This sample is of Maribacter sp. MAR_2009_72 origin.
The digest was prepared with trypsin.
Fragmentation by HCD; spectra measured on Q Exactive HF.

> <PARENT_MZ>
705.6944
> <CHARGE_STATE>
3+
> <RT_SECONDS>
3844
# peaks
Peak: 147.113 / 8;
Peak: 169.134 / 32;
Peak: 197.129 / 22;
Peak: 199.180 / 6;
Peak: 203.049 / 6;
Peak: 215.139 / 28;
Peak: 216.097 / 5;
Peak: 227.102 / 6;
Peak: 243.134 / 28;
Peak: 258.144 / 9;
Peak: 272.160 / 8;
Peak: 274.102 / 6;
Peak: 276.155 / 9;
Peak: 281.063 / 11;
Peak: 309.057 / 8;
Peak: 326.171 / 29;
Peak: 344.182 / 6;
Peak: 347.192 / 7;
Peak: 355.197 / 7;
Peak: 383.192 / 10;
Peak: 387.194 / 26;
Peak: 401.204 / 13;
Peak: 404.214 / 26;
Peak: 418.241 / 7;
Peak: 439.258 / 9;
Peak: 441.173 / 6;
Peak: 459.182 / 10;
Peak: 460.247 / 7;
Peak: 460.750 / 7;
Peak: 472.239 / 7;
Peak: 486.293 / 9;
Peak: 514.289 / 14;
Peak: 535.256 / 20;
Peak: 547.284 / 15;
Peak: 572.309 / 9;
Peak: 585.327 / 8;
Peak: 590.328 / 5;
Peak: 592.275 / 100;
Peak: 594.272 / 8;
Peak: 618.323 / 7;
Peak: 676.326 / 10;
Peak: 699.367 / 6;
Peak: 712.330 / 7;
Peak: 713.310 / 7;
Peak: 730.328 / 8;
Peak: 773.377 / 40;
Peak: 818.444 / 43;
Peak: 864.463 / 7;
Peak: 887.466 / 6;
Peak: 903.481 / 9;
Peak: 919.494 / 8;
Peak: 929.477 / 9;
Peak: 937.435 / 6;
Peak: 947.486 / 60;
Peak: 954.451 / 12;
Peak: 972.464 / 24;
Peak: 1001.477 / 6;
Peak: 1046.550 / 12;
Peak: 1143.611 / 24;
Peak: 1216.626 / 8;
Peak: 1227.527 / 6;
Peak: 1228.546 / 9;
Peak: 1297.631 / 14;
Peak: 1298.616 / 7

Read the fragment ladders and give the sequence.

The neutral mass calculated from the precursor m/z 705.6944 and charge 3+ is 2114.061 Da.

In the y series, reading runs from the C-terminus and begins at water plus a proton (19.018):
y1 147.113: +128.095 = K
y2 276.155: +129.042 = E
y3 347.192: +71.037 = A
y4 404.214: +57.022 = G
y5 535.256: +131.042 = M
y6 592.275: +57.019 = G
y8 818.444: +226.169 = possibly L/I + L/I
y9 947.486: +129.042 = E
y10 1046.550: +99.064 = V
y11 1143.611: +97.061 = P
Gap between the last y ion and the whole peptide (MH+): 971.46 = an unread stretch

b series, read from the N-terminus, starting from a proton (1.007):
b2 243.134: +242.127 = maybe E + L/I, or K + N; order not shown
b3 344.182: +101.048 = T
b4 401.204: +57.022 = G
b5 514.289: +113.085 = L/I
b6 585.327: +71.038 = A
b7 699.367: +114.040 = N
b(n) 972.464: +273.097 = maybe S + W; order not shown
b(n) 1297.631: +325.167 = an unread stretch

That gives [gap 242.127]TGLAN[gap 273.097]PVE[gap 226.169]GMGAEK; these steps do not settle the rest. Any L could be I.

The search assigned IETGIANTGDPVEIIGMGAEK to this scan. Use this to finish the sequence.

242.127: IE, 242.127 by calculation
273.097: TGD, 273.096 by calculation
226.169: II, 226.168 by calculation
Total: 2114.057 Da calculated, 2114.061 Da from the precursor.

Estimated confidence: high, 99%
Peak assignments: 147.11 is y1, 169.13 is internal PV-CO, 197.13 is internal PV, 215.14 is a2, 216.10 is internal NT, 243.13 is b2, 258.14 is y2-H2O, 272.16 is internal TGI, 274.10 is internal TGD, 276.16 is y2, 326.17 is b3-H2O, 344.18 is b3, 347.19 is y3, 383.19 is b4-H2O, 401.20 is b4, 404.21 is y4, 439.26 is internal PVEI, 486.29 is a5, 514.29 is b5, 535.26 is y5, 572.31 is y11^2, 585.33 is b6, 592.28 is y6, 699.37 is b7, 818.44 is y8, 929.48 is y9-H2O, 947.49 is y9, 954.45 is b10-H2O, 972.46 is b10, 1046.55 is y10, 1143.61 is y11, 1297.63 is b13